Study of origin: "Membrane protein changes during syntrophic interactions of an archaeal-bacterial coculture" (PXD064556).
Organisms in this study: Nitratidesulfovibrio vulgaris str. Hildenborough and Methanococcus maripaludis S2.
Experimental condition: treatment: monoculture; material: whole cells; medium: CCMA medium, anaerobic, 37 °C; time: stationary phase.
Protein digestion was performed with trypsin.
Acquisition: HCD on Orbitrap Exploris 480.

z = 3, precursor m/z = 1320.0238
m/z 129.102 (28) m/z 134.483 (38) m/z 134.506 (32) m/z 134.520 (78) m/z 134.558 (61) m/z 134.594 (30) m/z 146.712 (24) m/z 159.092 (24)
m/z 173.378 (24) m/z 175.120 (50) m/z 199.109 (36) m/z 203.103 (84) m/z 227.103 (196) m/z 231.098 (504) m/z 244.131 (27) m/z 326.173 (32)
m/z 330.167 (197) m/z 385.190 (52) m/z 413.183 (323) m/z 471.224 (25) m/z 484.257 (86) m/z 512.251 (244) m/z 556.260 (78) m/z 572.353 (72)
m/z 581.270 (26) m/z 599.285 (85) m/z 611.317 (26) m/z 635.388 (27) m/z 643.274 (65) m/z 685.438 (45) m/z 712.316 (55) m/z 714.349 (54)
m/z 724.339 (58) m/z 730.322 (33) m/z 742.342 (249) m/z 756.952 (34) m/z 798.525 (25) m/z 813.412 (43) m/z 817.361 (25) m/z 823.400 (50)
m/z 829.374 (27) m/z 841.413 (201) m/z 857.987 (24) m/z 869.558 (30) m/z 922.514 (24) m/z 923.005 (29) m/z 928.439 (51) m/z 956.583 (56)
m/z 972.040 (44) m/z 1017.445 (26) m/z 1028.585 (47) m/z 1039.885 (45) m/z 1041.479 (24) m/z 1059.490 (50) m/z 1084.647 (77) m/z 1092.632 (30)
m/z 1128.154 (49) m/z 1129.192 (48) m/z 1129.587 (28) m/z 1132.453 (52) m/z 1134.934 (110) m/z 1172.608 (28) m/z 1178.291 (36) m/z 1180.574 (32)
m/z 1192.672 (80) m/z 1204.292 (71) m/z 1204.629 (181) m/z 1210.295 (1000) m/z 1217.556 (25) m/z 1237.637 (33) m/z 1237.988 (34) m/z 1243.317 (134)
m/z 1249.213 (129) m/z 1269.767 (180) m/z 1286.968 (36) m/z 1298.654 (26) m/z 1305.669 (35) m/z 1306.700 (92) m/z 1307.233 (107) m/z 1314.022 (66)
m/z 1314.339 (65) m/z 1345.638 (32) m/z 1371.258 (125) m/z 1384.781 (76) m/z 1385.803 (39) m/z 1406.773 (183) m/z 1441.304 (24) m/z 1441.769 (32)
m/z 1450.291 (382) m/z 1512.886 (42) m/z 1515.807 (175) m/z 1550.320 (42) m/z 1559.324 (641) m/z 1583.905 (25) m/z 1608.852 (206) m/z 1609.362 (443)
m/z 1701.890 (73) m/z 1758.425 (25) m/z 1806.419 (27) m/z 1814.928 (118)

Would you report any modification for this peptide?
No.

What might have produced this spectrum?
TEVPEWVSMSAEDIEAKIVEMAKDGKQSAIIGNILR
Confidence: 99%

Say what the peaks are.
159.092 immonium W, 175.120 y(1), 199.109 internal PE-CO, 203.103 a(2), 227.103 internal PE, 231.098 b(2), 244.131 internal KD, 326.173 internal EVP, 330.167 b(3), 413.183 internal PEW, 512.251 internal VPEW, 556.260 b(5), 572.353 y(5), 599.285 internal PEWVS, 635.388 y(12)++, 685.438 y(6), 714.349 a(6), 724.339 b(6)-H2O, 730.322 internal PEWVSM, 742.342 b(6), 756.952 y(14)++, 798.525 y(7), 813.412 a(7), 823.400 b(7)-H2O, 841.413 b(7), 857.987 y(16)++, 869.558 y(8), 922.514 y(17)++, 928.439 b(8), 956.583 y(9), 972.040 y(18)++, 1028.585 y(19)++, 1041.479 b(9)-H2O, 1059.490 b(9), 1084.647 y(10), 1092.632 y(20)++, 1128.154 y(21)++, 1192.672 y(22)++, 1210.295 y(33)+++, 1217.556 b(11), 1243.317 y(34)+++, 1249.213 y(23)++, 1269.767 y(12), 1314.022 p-H2O+++, 1314.339 p-NH3+++, 1371.258 y(25)++, 1384.781 y(13), 1406.773 y(26)++, 1441.769 y(27)-NH3++, 1450.291 y(27)++, 1512.886 y(14), 1515.807 y(28)++, 1550.320 y(29)-H2O++, 1559.324 y(29)++, 1583.905 y(15), 1608.852 y(30)++, 1609.362 y(30)++ M+1, 1701.890 y(31)++, 1806.419 y(33)-NH3++, 1814.928 y(33)++